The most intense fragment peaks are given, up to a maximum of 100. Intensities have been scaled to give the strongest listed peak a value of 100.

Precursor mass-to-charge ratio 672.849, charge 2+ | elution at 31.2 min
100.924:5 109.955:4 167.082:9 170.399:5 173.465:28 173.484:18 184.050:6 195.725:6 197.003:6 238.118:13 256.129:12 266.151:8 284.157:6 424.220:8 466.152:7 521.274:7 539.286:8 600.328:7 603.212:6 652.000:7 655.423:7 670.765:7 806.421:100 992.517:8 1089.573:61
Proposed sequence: PSAPSVPAASTGFR (confidence 60%)
Annotated peaks:
  167.082 b2-H2O
  238.118 b3-H2O
  256.129 b3
  521.274 b6-H2O
  539.286 b6
  806.421 y8
  992.517 y10
  1089.573 y11

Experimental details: Species of origin: Schizosaccharomyces japonicus. Cells lysed in RIPA buffer; biotinylated proteins captured on streptavidin beads, trypsin-digested, desalted on SOLAµ plates; label-free nanoLC-MS/MS (Easy-nLC 1200, 60-min C18 gradient) on Orbitrap Fusion; MaxQuant search. Sample conditions: material: vegetative cells; genotype: Pab2-TurboID fusion; treatment: bait: Pab2-TurboID proximity labeling; extract: streptavidin enrichment of biotinylated proteins. Proteolysis: trypsin. Spectra were recorded on Orbitrap Fusion using HCD fragmentation.